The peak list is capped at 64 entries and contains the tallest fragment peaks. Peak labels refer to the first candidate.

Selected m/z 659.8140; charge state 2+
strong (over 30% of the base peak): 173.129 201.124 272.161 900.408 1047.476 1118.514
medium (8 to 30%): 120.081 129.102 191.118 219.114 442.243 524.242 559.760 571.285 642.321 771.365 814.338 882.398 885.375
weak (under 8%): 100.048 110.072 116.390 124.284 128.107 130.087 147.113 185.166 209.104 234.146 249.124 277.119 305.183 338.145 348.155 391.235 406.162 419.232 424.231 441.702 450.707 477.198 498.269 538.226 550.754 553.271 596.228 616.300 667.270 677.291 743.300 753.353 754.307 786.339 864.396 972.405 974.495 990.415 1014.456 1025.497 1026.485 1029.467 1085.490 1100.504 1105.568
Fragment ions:
147.113	y1 +K
234.146	y2 +S
305.183	y3 +A
442.243	y4 +H
571.285	y5 +E
642.321	y6 +A
771.365	y7 +E
900.408	y8 +E
450.707	y8²⁺
1047.476	y9 +F
524.242	y9²⁺
1118.514	y10 +A
559.760	y10²⁺
616.300	y11²⁺ +I
201.124	b2 +SI
272.161	b3 +A
419.232	b4 +F
1014.456	b9
1085.490	b10 +A
129.102	y1-H2O
130.087	y1-NH3
424.231	y4-H2O
553.271	y5-H2O
753.353	y7-H2O
882.398	y8-H2O
441.702	y8-H2O²⁺
1029.467	y9-H2O
1100.504	y10-H2O
550.754	y10-H2O²⁺
173.129	a2
391.235	a4
191.118	int. AF-CO
209.104	int. HA
219.114	int. AF
249.124	int. FE-CO
277.119	int. FE
338.145	int. AEH
348.155	int. AFE
406.162	int. FEE
477.198	int. AFEE
110.072	immonium H
120.081	immonium F
Top hit: SIAFEEAEHASK
Posterior probability: 90%
Lower-ranked matches: none found
Mods: none | Precursor mass error: -5.0 ppm | Intensity explained: 90% | From protein: Rubrerythrin (MMP1136, Q6LY55) | Position in protein: 56-67 | Observed mass: 1317.613 Da

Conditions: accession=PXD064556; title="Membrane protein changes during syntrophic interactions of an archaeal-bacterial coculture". The study covers Nitratidesulfovibrio vulgaris str. Hildenborough and Methanococcus maripaludis S2. The sample: treatment: monoculture; material: whole cells; medium: CCMA medium, anaerobic, 37 °C; time: stationary phase. Proteolytic enzyme: trypsin. For these measurements the instrument was Orbitrap Exploris 480 and fragmentation was done by HCD.